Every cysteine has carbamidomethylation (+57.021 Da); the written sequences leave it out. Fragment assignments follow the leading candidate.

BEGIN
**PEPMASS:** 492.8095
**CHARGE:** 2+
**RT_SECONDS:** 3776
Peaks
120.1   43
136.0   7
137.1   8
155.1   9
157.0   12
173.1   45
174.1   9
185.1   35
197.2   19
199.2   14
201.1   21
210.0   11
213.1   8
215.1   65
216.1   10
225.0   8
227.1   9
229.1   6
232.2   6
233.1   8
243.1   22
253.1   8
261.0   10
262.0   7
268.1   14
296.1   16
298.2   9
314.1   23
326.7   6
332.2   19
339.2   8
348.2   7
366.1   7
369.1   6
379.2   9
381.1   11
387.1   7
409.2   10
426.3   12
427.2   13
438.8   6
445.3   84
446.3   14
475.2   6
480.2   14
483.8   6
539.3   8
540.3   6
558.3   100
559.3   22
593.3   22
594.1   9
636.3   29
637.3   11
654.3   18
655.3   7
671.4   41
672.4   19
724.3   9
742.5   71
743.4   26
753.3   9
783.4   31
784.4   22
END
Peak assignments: 120.1 [immonium F], 185.1 [y1], 215.1 [a2], 243.1 [b2], 296.1 [b3-H2O], 314.1 [b3], 332.2 [y2], 409.2 [b4-H2O], 427.2 [b4 or y3-H2O], 445.3 [y3], 446.3 [y3 isotope], 483.8 [prec-H2O²⁺], 558.3 [y4], 559.3 [y4 isotope], 671.4 [y5], 672.4 [y5 isotope], 742.5 [y6], 743.4 [y6 isotope]
Best hit: ELALIIFR(+10.01)
Chance of being right: 99%
Elemental formula: C41[13C]6H79N7[15N]4O11
Share of listed intensity explained: 54%
Source protein: Protein MSN5 (MSN5, P52918)
Protein positions: 158-165
Species: Saccharomyces cerevisiae
Observed mass: 983.604 Da

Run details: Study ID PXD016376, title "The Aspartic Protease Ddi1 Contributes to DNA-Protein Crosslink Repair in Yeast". Sample: Saccharomyces cerevisiae. The sample: material: chromatin fraction. Cleavage enzyme: trypsin. Fragment spectra were generated by HCD and measured on Orbitrap Fusion. Fragment masses are of low resolution, good to about 0.5 m/z.